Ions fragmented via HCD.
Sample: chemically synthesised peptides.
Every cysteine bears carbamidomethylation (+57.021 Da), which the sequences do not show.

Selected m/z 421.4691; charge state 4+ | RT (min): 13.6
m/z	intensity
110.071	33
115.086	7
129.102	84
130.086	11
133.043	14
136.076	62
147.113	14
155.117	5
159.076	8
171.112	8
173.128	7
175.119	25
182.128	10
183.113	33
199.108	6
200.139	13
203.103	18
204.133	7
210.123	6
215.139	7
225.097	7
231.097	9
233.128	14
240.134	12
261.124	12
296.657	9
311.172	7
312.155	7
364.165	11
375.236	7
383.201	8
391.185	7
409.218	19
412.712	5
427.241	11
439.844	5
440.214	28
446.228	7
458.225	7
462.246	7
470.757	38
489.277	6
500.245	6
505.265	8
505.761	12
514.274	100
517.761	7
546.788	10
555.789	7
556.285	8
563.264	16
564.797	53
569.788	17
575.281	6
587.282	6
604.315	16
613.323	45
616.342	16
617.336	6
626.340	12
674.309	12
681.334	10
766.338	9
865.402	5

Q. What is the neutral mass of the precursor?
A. 1681.847 Da, i.e. (m/z − 1.00728) × 4.

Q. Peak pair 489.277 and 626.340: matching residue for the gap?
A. It works out to 137.063, which fits histidine (H) (residue mass 137.059).

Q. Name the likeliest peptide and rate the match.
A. QVTEPTSSARHNSIR
Estimated probability: 99%

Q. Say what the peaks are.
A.
mz,ion
175.12,y1 +R
375.24,y3 +SI
489.28,y4 +N
626.34,y5 +H
427.24,y7^2 +AR
470.76,y8^2 +S
514.27,y9^2 +S
564.80,y10^2 +T
613.32,y11^2 +P
409.22,y11^3
458.23,b4
462.25,y8-NH3^2
505.27,y9-H2O^2
505.76,y9-NH3^2
555.79,y10-H2O^2
556.29,y10-NH3^2
604.32,y11-H2O^2
210.12,b2-H2O
311.17,b3-H2O
312.16,b3-NH3
440.21,b4-H2O
200.14,a2
159.08,internal-SA
171.11,internal-PT-CO
199.11,internal-PT
203.10,internal-TE-CO
231.10,internal-TE
110.07,imm. H

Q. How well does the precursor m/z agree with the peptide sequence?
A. The computed m/z is 421.4697; the error is therefore -1.4 ppm.

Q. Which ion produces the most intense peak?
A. mz=514.274; ion=y9^2; description=the last 9 residues (SSARHNSIR), charge 2+

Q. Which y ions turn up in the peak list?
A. y1, y3, y4, y5, y7, y8, y9, y10 and y11.